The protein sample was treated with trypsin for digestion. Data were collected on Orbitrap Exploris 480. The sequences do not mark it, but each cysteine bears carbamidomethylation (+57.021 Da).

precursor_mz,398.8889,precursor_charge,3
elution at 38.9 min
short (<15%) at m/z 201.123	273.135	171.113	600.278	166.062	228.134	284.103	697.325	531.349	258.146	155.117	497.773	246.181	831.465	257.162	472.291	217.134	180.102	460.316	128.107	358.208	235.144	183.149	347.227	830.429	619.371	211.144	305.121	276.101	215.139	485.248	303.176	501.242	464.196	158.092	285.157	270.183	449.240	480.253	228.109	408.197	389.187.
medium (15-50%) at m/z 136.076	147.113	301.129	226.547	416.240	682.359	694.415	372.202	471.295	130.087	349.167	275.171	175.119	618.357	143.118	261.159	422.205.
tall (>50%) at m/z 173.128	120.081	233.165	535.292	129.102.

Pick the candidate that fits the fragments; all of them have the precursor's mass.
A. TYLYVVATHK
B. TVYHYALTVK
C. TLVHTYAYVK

The answer is B.

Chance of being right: 99%
Identified fragments: 147.113: y(1), 246.181: y(2), 347.227: y(3), 460.316: y(4), 531.349: y(5), 694.415: y(6), 831.465: y(7), 416.240: y(7)++, 497.773: y(8)++, 201.123: b(2), 501.242: b(4), 129.102: y(1)-H2O, 130.087: y(1)-NH3, 830.429: b(7)-H2O, 173.128: a(2), 449.240: internal-YALT, 485.248: internal-HYAL, 136.076: Imm-Y